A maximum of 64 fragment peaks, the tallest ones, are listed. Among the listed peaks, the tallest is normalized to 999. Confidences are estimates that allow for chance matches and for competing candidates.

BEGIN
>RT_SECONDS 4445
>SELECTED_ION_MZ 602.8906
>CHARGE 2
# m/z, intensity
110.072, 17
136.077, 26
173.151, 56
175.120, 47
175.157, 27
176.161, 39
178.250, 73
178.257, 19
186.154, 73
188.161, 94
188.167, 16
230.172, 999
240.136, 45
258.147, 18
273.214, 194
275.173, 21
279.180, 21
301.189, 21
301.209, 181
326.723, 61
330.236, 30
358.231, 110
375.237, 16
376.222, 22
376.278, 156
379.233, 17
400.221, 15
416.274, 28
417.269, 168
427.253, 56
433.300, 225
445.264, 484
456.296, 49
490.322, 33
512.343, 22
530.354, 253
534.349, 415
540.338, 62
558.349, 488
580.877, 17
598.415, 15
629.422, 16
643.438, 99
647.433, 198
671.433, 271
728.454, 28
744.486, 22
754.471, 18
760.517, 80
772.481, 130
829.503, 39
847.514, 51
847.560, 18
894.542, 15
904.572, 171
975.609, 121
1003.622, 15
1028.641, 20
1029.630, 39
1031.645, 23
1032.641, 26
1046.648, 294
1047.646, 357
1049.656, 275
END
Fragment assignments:
376.278	y1 +K(tmt)
433.300	y2 +G
534.349	y3 +T
647.433	y4 +I
760.517	y5 +L
904.572	y7 +GS
301.209	b1 +(tmt)-A
358.231	b2 +G
445.264	b3 +S
558.349	b4 +L
671.433	b5 +I
772.481	b6 +T
829.503	b7 +G
416.274	y2-17
629.422	y4-18
427.253	b3-18
540.338	b4-18
754.471	b6-18
273.214	a1
330.236	a2
417.269	a3
530.354	a4
643.438	a5
744.486	a6
240.136	internal-GSL-18
258.147	internal-GSL
230.172	whole tag
Proposed peptide: (tmt)-AGSLITGK(tmt) 99%
Modifications: a TMT 6/10/11-plex tag on the N-terminus and a TMT 6/10/11-plex tag on K8 | Monoisotopic mass: 1203.7593 Da | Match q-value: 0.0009 | From protein: Type I restriction enzyme endonuclease subunit (Dhaf_3955, B8FSI0) | Residues: 594-601 | Protein's organism: Desulfitobacterium hafniense | Precursor neutral mass: 1203.767 Da | Residues the ladder does not order: none

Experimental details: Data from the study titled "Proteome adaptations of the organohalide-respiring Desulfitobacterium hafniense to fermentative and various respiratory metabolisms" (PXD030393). The material is from Desulfitobacterium hafniense DCB-2. Sample details: strain: DCB-2; material: cells; extract: OFF-Gel peptide fraction; fraction: 12. The digest was prepared with trypsin. How were the spectra acquired? On Orbitrap Fusion Lumos, using HCD.